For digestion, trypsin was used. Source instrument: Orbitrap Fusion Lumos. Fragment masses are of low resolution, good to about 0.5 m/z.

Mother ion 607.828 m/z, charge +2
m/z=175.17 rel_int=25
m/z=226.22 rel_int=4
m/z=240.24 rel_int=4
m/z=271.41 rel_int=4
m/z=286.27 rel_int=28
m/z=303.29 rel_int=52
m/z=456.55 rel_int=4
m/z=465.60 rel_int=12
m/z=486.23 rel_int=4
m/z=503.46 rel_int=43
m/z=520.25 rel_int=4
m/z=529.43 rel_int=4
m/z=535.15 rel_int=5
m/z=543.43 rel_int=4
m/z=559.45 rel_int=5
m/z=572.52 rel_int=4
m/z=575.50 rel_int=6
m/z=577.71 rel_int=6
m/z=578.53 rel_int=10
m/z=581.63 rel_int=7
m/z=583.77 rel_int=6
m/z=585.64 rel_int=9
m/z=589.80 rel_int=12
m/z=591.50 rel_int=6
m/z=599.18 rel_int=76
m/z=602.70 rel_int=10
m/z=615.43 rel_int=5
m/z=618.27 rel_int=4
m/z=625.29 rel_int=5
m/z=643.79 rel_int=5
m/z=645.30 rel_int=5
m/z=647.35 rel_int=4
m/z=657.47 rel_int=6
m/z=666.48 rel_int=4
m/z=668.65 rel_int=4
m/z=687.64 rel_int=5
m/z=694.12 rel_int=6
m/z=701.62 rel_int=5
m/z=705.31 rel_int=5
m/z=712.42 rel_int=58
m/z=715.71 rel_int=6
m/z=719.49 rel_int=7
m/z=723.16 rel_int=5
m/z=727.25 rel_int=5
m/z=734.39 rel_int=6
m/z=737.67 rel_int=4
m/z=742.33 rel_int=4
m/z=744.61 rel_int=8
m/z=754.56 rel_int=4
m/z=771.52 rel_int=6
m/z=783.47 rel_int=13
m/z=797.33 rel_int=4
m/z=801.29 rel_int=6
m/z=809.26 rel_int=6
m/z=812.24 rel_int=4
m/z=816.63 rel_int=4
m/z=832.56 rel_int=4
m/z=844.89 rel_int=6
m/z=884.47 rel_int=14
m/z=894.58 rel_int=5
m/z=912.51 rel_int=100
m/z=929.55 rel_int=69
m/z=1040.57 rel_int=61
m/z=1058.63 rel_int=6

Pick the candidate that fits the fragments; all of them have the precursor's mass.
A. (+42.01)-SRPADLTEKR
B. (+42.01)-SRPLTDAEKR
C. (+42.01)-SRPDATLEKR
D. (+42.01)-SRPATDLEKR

Option: B; peptide: (+42.01)-SRPLTDAEKR.

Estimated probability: 99%
Assignments: 175.17 (y1), 303.29 (y2), 503.46 (y4), 719.49 (y6), 832.56 (y7), 929.55 (y8), 465.60 (y8++), 543.43 (y9++), 712.42 (b6), 783.47 (b7), 912.51 (b8), 1040.57 (b9), 894.58 (b8-H2O), 884.47 (a8), 286.27 (b2 or y2-NH3), 599.18 (precursor-H2O++)